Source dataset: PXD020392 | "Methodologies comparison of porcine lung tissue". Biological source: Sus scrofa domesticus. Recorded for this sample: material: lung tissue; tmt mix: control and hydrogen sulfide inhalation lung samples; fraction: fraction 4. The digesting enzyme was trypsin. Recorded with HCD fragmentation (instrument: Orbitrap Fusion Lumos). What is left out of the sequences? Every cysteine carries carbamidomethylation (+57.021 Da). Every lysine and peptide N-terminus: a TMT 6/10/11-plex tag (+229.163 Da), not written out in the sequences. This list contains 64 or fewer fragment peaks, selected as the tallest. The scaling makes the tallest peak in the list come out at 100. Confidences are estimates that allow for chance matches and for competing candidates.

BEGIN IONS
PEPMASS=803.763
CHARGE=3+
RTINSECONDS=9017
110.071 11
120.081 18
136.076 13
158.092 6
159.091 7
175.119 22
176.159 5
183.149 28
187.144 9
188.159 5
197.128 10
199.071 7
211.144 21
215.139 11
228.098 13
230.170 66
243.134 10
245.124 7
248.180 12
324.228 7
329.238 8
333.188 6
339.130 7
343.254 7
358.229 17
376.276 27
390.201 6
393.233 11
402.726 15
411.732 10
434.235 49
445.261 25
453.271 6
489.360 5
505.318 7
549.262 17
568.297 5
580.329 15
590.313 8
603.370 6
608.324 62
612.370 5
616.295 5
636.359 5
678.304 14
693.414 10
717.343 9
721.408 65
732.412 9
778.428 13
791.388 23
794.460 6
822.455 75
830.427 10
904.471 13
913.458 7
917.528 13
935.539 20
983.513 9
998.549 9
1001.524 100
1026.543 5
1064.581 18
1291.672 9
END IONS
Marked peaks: y1 +R = 175.119, y3 +AS = 333.188, y4 +T = 434.235, y5 +D = 549.262, y6 +E = 678.304, y7 +L = 791.388, y8 +L = 904.471, y9 +P = 1001.524, b1 +Q = 358.229, b2 +S = 445.261, b3 +Y = 608.324, b4 +L = 721.408, b5 +T = 822.455, b6 +L = 935.539, b7 +E = 1064.581, y1-NH3 = 158.092, y2-NH3 = 245.124, y9-H2O = 983.513, b3-H2O = 590.313, b6-H2O = 917.528, b10-H2O = 1291.672, a3 = 580.329, a4 = 693.414, a5 = 794.460, int(PL-CO) = 183.149, int(LT-CO) = 187.144, int(VP) = 197.128, int(PL) = 211.144, int(LT) = 215.139, int(LE) = 243.134, int(PLL) = 324.228, int(PLLE) = 453.271, int(PLLED) = 568.297, Imm-Y = 136.076, tag ion = 230.170
Interpretation: QSYLTLESGTVPLLEDTASR - 0.99
Mods: only the fixed ones
Theoretical neutral mass: 2408.2638 Da
Bonds covered: 15 of 19
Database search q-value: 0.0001
Measured neutral mass: 2408.267 Da
Order taken from the database: S8-V11, A18-S19